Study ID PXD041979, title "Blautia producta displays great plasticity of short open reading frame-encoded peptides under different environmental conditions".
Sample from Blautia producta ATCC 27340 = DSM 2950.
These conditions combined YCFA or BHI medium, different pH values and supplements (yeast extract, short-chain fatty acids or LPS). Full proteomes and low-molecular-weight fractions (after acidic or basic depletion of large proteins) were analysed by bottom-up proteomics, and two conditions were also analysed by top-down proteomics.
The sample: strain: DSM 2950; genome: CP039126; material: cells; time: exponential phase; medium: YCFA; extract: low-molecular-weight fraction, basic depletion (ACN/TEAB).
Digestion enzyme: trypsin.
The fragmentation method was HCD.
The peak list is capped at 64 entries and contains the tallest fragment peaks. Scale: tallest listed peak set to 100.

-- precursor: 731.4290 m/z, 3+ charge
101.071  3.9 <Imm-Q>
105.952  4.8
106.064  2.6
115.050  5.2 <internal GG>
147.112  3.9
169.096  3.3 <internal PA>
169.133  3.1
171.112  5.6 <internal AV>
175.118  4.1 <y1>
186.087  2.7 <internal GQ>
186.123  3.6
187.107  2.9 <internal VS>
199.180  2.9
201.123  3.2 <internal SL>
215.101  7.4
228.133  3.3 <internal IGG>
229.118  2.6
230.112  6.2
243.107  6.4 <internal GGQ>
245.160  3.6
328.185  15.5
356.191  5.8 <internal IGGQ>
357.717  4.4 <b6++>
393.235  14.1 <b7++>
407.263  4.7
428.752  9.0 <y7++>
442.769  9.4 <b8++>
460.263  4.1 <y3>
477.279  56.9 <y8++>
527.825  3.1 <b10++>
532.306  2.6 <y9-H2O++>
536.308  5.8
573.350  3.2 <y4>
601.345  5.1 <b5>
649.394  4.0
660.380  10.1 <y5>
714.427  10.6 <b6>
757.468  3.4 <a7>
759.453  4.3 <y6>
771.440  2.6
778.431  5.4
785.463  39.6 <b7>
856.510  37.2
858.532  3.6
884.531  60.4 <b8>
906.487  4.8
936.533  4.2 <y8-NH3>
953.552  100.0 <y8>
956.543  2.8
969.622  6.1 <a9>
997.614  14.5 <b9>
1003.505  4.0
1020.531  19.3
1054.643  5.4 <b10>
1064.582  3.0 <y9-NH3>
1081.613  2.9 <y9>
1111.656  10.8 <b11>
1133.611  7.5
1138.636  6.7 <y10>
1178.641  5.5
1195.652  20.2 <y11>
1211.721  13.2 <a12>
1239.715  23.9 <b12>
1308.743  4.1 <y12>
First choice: RPAIYLAVIGGQPPVSLWVR (0.99)
Mods: none
Calculated mass: 2191.2630 Da
Explained intensity: 75%
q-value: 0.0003
From protein: Phage protein (GXM18_17855, A0ABX6JD03)
Protein's organism: Blautia producta
Neutral mass: 2191.265 Da
Stretches of unproven order: R1-Y5, W18-V19